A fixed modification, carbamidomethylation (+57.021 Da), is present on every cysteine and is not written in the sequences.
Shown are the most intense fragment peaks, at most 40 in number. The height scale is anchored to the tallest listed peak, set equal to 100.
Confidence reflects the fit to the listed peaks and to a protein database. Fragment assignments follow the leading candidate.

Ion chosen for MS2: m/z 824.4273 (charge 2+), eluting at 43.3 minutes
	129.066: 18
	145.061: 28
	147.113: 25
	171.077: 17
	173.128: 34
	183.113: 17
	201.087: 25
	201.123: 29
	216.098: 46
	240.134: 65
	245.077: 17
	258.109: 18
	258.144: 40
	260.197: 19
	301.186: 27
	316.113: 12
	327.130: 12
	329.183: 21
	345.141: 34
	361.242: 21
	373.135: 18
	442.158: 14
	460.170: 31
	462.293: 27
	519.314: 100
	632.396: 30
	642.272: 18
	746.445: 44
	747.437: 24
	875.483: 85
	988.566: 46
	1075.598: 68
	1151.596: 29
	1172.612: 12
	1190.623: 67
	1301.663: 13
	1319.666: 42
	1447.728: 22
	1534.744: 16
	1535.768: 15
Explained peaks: 147.113 (y1+ +K), 260.197 (y2+ +I), 361.242 (y3+ +T), 462.293 (y4+ +T), 519.314 (y5+ +G), 632.396 (y6+ +I), 746.445 (y7+ +N), 875.483 (y8+ +E), 988.566 (y9+ +I), 1075.598 (y10+ +S), 1190.623 (y11+ +D), 1319.666 (y12+ +E), 1447.728 (y14+ +GA), 1534.744 (y15+ +S), 201.123 (b2+ +IS), 258.144 (b3+ +G), 329.183 (b4+ +A), 1172.612 (y11-H2O+), 1301.663 (y12-H2O+), 183.113 (b2-H2O+), 240.134 (b3-H2O+), 642.272 (b7-H2O+), 173.128 (a2+), 301.186 (a4+), 129.066 (int GA), 145.061 (int SG), 201.087 (int AE), 216.098 (int SGA), 245.077 (int ED), 258.109 (int GAE), 316.113 (int AED), 345.141 (int SGAE), 373.135 (int GAED)
Best candidate: ISGAEDSIENIGTTIK
Match probability: 0.99
PTMs: none; Molecular formula: C69H118N18O28; Calculated mass: 1646.8363 Da; Precursor error: +2.3 ppm; Matched intensity: 89%; Backbone bonds with an ion: 15 of 15; Neutral mass: 1646.840 Da

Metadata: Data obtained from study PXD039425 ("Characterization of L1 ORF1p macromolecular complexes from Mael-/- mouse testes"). Source organism: Mus musculus. Recorded for this sample: strain: C57BL/6; material: testis extract; genotype: Mael knockout; time: 3 months of age; treatment: anti-ORF1p immunoprecipitation; extract: 300 mM KCl wash; rnase treatment: none. Enzyme: trypsin. These are HCD spectra acquired on Q Exactive.